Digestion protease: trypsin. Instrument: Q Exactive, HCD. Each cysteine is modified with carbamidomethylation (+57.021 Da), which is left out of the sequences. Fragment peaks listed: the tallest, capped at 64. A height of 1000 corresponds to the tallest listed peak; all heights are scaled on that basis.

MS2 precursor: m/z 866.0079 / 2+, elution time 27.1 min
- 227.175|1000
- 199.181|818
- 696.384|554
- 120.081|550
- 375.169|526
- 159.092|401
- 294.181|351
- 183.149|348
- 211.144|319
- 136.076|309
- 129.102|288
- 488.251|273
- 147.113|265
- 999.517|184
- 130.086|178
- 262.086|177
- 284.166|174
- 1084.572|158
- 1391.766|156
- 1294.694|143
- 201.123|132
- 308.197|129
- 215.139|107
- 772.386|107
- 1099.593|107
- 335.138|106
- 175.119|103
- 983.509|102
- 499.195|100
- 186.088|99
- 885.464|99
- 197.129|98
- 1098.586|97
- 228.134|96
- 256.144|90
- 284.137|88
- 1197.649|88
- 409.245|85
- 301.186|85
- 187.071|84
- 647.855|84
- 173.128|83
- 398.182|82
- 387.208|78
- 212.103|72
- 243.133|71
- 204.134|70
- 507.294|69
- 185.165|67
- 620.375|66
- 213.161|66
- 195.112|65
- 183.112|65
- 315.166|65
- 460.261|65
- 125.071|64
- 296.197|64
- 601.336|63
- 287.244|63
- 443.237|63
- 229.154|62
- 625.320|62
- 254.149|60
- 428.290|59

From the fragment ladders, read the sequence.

A precursor at m/z 866.0079 with charge 2+ means a neutral mass of 1730.001 Da.

From the C-terminus, the y series, with water plus one proton (19.018) as its origin:
y1 147.113: +128.095 = K
y2 294.181: +147.068 = F
y4 507.294: +213.113 = a gap that could be G + R, or N + V
y5 620.375: +113.081 = L/I
y(n) 983.509: +363.134 = a gap of unknown composition
y(n) 1084.572: +101.063 = T
y(n) 1197.649: +113.077 = L/I
y(n) 1294.694: +97.045 = P
y(n) 1391.766: +97.072 = P
Spacing between the final y ion and MH+: 339.24 = a gap of unknown composition

Putting the steps together: [339.24]PPLT[363.134]L[213.113]FK. This is not a full sequence. L stands for leucine or isoleucine, which have the same mass.

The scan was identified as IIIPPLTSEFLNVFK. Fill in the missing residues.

339.24 Da is III, whose residues add up to 339.252.
363.134 Da is SEF, whose residues add up to 363.143.
213.113 Da is NV, whose residues add up to 213.111.
The whole peptide comes to 1730.002 Da, against 1730.001 measured.

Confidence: confident
Peak annotations: {"147.113": "y1", "294.181": "y2", "507.294": "y4", "620.375": "y5", "983.509": "y8", "1084.572": "y9", "1197.649": "y10", "1294.694": "y11", "647.855": "y11^2", "1391.766": "y12", "696.384": "y12^2", "227.175": "b2", "129.102": "y1-18", "130.086": "y1-17", "199.181": "a2", "183.149": "int. IP-28", "195.112": "int. PP", "197.129": "int. LT-18", "211.144": "int. IP", "215.139": "int. LT", "228.134": "int. LN", "308.197": "int. IPP", "409.245": "int. PPLT", "625.320": "int. PPLTSE", "120.081": "imm. F"}